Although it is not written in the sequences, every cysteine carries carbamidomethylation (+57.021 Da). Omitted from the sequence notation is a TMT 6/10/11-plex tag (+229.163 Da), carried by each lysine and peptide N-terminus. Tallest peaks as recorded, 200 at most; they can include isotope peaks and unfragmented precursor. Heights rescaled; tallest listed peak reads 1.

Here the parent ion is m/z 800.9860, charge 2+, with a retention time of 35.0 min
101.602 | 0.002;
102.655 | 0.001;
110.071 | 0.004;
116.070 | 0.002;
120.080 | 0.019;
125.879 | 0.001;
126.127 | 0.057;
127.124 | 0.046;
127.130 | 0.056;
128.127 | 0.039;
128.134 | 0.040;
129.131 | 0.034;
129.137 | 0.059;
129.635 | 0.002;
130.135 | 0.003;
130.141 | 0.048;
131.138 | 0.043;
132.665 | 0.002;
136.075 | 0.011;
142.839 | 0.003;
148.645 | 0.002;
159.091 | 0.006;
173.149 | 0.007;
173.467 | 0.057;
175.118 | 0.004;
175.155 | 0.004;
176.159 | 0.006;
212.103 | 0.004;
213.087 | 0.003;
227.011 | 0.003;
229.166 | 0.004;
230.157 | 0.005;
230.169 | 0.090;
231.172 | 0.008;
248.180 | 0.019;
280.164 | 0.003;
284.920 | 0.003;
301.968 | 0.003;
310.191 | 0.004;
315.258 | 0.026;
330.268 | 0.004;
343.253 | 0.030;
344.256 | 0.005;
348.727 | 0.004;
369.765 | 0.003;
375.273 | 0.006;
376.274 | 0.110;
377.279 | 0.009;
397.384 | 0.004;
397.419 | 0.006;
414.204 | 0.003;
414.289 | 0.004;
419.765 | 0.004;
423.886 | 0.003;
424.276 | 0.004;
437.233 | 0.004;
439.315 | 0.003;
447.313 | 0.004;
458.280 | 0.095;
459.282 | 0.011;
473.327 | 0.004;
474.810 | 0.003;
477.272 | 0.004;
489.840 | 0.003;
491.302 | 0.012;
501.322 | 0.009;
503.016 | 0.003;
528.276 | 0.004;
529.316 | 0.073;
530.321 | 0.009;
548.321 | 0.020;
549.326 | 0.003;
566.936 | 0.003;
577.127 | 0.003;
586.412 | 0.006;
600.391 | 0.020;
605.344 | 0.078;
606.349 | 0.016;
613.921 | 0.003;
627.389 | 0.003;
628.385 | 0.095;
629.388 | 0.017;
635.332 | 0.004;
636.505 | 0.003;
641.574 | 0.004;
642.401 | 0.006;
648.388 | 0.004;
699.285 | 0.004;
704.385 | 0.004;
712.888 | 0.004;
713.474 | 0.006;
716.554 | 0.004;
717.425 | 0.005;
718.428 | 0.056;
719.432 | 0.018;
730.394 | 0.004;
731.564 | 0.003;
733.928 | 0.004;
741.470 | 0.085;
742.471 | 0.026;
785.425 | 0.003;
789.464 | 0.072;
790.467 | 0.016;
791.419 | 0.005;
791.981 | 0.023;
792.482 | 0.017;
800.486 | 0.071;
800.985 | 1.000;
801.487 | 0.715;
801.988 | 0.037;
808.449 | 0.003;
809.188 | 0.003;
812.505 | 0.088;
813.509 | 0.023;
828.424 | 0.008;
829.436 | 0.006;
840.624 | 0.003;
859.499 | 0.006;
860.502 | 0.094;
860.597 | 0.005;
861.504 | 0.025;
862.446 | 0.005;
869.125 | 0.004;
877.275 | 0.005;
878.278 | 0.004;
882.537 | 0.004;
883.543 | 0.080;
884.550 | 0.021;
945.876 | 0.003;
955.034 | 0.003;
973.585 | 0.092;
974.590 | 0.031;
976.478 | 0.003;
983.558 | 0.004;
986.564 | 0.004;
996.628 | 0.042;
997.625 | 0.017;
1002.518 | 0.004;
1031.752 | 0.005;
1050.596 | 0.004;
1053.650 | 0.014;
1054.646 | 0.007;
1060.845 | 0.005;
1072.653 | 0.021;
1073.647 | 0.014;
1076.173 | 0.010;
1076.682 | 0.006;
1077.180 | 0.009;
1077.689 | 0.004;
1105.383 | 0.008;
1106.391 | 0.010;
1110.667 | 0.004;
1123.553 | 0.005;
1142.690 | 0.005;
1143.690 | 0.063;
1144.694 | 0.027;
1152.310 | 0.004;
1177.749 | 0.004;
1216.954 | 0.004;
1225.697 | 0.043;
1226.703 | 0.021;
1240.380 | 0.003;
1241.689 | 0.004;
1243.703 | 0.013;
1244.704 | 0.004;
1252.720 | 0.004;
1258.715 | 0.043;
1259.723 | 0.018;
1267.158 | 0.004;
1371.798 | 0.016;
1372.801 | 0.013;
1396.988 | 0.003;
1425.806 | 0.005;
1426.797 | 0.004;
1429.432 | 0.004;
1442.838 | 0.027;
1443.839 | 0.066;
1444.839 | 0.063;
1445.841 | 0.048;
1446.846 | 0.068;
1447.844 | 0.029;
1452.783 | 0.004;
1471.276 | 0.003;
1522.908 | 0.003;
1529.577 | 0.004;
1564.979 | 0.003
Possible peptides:
* LDAVLAALGGDK: 99%
Mods: only the fixed ones
Error: -1.7 ppm
Share of listed intensity explained: 81%
Protein: 1-(5-phosphoribosyl)-5-[(5-phosphoribosylamino)methylideneamino] imidazole-4-carboxamide isomerase (CTHT_0024590, G0S5F2)
Position in protein: 118-129
Observed mass: 1599.957 Da
Order taken from the database: none
Matched peaks: 376.274 [y1] | 491.302 [y2] | 548.321 [y3] | 605.344 [y4] | 718.428 [y5] | 789.464 [y6] | 860.502 [y7] | 973.585 [y8] | 1072.653 [y9] | 1143.690 [y10] | 1258.715 [y11] | 343.253 [b1] | 458.280 [b2] | 529.316 [b3] | 628.385 [b4] | 741.470 [b5] | 812.505 [b6] | 883.543 [b7] | 996.628 [b8] | 1053.650 [b9] | 1110.667 [b10] | 1225.697 [b11] | 1241.689 [y11-NH3] | 315.258 [a1] | 501.322 [a3] | 600.391 [a4] | 713.474 [a5] | 791.981 [precursor-H2O^2] | 800.985 [precursor^2] | 230.169 [whole tag] | 126.127 [reporter] | 127.124 [reporter] | 127.130 [reporter] | 128.127 [reporter] | 128.134 [reporter] | 129.131 [reporter] | 129.137 [reporter] | 130.135 [reporter] | 130.141 [reporter] | 131.138 [reporter] | 231.172 [whole tag isotope] | 344.256 [b1 isotope] | 377.279 [y1 isotope] | 459.282 [b2 isotope] | 530.321 [b3 isotope] | 549.326 [y3 isotope] | 606.349 [y4 isotope] | 629.388 [b4 isotope] | 719.432 [y5 isotope] | 742.471 [b5 isotope] | 790.467 [y6 isotope] | 792.482 [precursor-H2O^2 isotope] | 801.487 [precursor^2 isotope] | 801.988 [precursor^2 2nd isotope] | 813.509 [b6 isotope] | 861.504 [y7 isotope] | 884.550 [b7 isotope] | 974.590 [y8 isotope] | 997.625 [b8 isotope] | 1054.646 [b9 isotope] | 1073.647 [y9 isotope] | 1144.694 [y10 isotope] | 1226.703 [b11 isotope] | 1259.723 [y11 isotope]

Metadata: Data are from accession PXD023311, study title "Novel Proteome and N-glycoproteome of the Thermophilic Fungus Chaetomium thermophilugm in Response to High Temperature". Derived from Thermochaetoides thermophila. The sample: strain: CGMCC 3.17990; material: mycelium; medium: CCM medium; time: 3 days growth; temperature: 30, 50 and 55 °C mixed in one TMT set; fraction: 18. For digestion, trypsin was used. Acquisition details: instrument Q Exactive Plus, fragmentation HCD.